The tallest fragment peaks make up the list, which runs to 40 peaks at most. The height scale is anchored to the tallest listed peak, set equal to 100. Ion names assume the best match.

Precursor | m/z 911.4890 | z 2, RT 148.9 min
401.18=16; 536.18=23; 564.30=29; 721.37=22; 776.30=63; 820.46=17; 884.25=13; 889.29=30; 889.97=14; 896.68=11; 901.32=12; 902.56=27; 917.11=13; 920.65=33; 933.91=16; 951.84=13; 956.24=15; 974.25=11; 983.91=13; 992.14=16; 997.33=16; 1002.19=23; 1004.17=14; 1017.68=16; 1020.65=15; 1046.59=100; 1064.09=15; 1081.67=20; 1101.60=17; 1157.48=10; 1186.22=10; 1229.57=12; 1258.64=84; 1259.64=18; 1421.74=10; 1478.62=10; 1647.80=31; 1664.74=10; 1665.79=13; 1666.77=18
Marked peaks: 721.37 [y7], 820.46 [y8], 1046.59 [y10], 1258.64 [y12], 1421.74 [y13], 1478.62 [y14], 401.18 [b2], 564.30 [b3], 776.30 [b5], 889.29 [b6], 1101.60 [b8], 1229.57 [b10], 1647.80 [b14], 536.18 [a3], 902.56 [precursor-H2O²⁺], 1259.64 [y12 iso1]
Sequence: [TMT6plex]-NGYPDLIVGAFGVDR - firm
Modifications: a TMT 6/10/11-plex tag on the N-terminus
Calculated monoisotopic mass: 1820.9624 Da
Precursor error: +0.6 ppm
Matched intensity: 59%
Precursor neutral mass: 1820.963 Da

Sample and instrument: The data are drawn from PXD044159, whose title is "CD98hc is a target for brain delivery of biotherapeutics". Organism(s): Homo sapiens. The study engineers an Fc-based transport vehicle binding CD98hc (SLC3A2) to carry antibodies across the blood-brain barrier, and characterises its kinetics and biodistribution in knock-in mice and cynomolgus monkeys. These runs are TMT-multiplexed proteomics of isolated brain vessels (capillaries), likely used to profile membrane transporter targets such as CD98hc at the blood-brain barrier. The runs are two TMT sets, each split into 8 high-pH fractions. enzyme=trypsin. The instrument in this experiment was Orbitrap Fusion; ions were fragmented by CID. Fragment tolerance: 0.5 m/z.